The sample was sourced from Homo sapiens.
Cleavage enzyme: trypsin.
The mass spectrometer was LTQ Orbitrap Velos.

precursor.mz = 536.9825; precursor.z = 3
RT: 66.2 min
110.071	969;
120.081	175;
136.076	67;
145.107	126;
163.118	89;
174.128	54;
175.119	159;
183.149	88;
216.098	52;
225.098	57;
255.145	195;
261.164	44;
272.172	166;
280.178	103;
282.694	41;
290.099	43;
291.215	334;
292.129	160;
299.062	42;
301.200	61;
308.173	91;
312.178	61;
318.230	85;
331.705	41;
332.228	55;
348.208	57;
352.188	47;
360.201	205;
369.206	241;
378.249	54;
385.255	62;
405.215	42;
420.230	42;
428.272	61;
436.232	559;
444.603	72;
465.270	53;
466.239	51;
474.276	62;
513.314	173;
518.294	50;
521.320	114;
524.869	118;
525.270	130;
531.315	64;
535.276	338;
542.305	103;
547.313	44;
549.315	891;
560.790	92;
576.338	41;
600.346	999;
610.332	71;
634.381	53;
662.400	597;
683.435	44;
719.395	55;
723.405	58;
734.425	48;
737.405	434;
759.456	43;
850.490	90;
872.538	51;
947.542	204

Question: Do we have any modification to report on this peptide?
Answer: Yes, it carries an iTRAQ 4-plex tag on the N-terminus.

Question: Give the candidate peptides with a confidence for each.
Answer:
- (itraq4)-YQILPLHSQIPR (prob. 99%)

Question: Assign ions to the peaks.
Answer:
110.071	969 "imm. H";
120.081	175 "?";
136.076	67 "imm. Y";
145.107	126 "whole tag";
163.118	89 "?";
174.128	54 "?";
175.119	159 "y1";
183.149	88 "?";
216.098	52 "internal SQ";
225.098	57 "internal HS";
255.145	195 "y2-NH3";
261.164	44 "?";
272.172	166 "y2";
280.178	103 "a1";
282.694	41 "?";
290.099	43 "?";
291.215	334 "?";
292.129	160 "?";
299.062	42 "?";
301.200	61 "?";
308.173	91 "b1";
312.178	61 "?";
318.230	85 "?";
331.705	41 "?";
332.228	55 "?";
348.208	57 "internal PLH";
352.188	47 "?";
360.201	205 "y6-H2O++";
369.206	241 "y6++";
378.249	54 "?";
385.255	62 "y3";
405.215	42 "?";
420.230	42 "?";
428.272	61 "?";
436.232	559 "b2";
444.603	72 "?";
465.270	53 "y8-H2O++";
466.239	51 "internal LHSQ";
474.276	62 "y8++";
513.314	173 "y4";
518.294	50 "?";
521.320	114 "a3";
524.869	118 "?";
525.270	130 "?";
531.315	64 "?";
535.276	338 "?";
542.305	103 "?";
547.313	44 "?";
549.315	891 "b3";
560.790	92 "?";
576.338	41 "?";
600.346	999 "y5";
610.332	71 "?";
634.381	53 "?";
662.400	597 "b4";
683.435	44 "?";
719.395	55 "y6-H2O";
723.405	58 "?";
734.425	48 "?";
737.405	434 "y6";
759.456	43 "b5";
850.490	90 "y7";
872.538	51 "b6";
947.542	204 "y8"

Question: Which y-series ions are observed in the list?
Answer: y1, y2, y3, y4, y5, y6, y7 and y8.

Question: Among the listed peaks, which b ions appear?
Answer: b1, b2, b3, b4, b5 and b6.